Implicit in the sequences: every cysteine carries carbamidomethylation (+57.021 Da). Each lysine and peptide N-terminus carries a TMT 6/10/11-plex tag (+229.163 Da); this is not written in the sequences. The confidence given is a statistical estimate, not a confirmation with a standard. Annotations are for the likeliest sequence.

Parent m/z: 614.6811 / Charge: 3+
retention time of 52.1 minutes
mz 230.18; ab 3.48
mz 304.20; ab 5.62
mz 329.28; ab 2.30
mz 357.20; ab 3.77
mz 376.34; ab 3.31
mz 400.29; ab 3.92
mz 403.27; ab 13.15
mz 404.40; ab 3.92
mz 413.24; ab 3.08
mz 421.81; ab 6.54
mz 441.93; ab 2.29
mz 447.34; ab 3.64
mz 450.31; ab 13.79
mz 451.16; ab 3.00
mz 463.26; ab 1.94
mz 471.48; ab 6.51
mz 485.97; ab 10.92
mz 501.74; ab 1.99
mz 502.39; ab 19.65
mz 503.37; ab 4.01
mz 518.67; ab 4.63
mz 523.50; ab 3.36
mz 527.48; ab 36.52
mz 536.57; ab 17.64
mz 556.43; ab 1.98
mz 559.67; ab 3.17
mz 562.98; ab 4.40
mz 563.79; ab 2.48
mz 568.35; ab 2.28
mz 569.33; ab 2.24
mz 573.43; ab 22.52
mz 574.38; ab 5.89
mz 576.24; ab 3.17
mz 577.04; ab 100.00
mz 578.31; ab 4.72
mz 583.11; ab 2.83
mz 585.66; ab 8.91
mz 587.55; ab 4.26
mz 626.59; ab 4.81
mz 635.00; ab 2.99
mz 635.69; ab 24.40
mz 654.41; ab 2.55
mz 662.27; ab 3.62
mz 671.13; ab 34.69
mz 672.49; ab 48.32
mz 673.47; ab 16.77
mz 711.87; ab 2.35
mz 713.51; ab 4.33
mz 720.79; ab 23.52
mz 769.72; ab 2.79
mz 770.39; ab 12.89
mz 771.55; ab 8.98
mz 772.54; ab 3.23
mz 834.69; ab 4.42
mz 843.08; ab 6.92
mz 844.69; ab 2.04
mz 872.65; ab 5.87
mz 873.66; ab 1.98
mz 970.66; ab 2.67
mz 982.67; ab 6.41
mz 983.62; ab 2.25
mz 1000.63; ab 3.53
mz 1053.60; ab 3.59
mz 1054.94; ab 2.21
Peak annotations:
m/z 304.20: y2+ +ER
m/z 403.27: y3+ +V
m/z 502.39: y4+ +V
m/z 573.43: y5+ +A
m/z 672.49: y6+ +V
m/z 771.55: y7+ +V
m/z 872.65: y8+ +T
m/z 1000.63: y10+ +GA
m/z 329.28: b1+ +V
m/z 400.29: b2+ +A
m/z 471.48: b3+ +A
m/z 713.51: b5+ +NQ
m/z 450.31: b7++ +EG
m/z 970.66: b8+ +A
m/z 485.97: b8++
m/z 536.57: b9++ +T
m/z 635.69: b11++ +VV
m/z 671.13: b12++ +A
m/z 720.79: b13++ +V
m/z 770.39: b14++ +V
m/z 982.67: y10-H2O+
m/z 1053.60: b9-H2O+
m/z 527.48: b9-H2O++
m/z 577.04: b10-H2O++
m/z 404.40: y3+ isotope
m/z 503.37: y4+ isotope
m/z 574.38: y5+ isotope
m/z 673.47: y6+ isotope
m/z 772.54: y7+ isotope
m/z 873.66: y8+ isotope
Candidate sequences:
* VAANQEGATVVAVVER 99%
Modified residues: only the fixed ones
Calculated monoisotopic mass: 1841.0210 Da
Backbone bonds with an ion: 13 of 15
Precursor neutral mass: 1841.021 Da
Order not fixed by the main ion series: N4-Q5, E15-R16

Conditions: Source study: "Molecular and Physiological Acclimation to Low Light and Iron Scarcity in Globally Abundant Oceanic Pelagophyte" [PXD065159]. Taxon: Pelagomonas calceolata. Conditions of this sample: strain: CCMP1756; material: cells; medium: Aquil synthetic seawater; mixed conditions: iron replete, deplete and resupply at high and low light, day and night, plus pooled reference; fraction: 4. The peptides result from digestion with trypsin. The peptide ions were fragmented by CID; the mass spectrometer was LTQ Orbitrap Velos. MS2 resolution: low (0.5 m/z tolerance).